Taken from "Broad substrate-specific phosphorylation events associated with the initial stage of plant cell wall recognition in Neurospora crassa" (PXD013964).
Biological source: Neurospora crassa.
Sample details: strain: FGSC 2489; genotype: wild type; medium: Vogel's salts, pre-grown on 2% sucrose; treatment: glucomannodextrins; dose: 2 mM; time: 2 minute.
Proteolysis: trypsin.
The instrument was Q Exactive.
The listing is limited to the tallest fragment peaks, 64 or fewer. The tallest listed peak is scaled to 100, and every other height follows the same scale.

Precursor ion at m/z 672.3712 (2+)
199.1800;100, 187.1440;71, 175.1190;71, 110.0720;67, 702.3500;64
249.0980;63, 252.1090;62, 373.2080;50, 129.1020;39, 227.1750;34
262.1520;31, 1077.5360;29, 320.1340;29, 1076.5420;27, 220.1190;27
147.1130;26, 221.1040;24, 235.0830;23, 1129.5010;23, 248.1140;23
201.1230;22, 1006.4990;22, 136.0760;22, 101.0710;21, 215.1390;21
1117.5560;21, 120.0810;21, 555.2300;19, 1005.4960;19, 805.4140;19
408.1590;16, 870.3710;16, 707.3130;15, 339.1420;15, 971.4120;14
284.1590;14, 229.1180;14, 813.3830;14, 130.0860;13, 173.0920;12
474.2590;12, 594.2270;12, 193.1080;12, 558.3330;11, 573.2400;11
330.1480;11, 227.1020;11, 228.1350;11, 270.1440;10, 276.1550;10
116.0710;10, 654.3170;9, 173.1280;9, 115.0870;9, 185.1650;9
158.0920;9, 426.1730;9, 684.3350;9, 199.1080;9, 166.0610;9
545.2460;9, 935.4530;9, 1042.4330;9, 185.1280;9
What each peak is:
- 199.1800: a2
- 702.3500: y6
- 373.2080: y3
- 129.1020: y1-H2O
- 227.1750: b2
- 147.1130: y1
- 101.0710: immonium Q
- 1117.5560: y10
- 813.3830: y7-NH3
- 130.0860: y1-NH3
- 474.2590: y4
- 330.1480: internal-PMT
- 276.1550: y2
- 684.3350: y6-H2O
Sequence: IISTVQPMTPEK
Reliability: 90%
Elemental formula: C59H102N14O19S
Calculated mass: 1342.7166 Da
Share of listed intensity explained: 29%
Bond coverage: 6 of 11
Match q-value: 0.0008
Species: Neurospora crassa
Order taken from the database: S3-Q6, P7-M8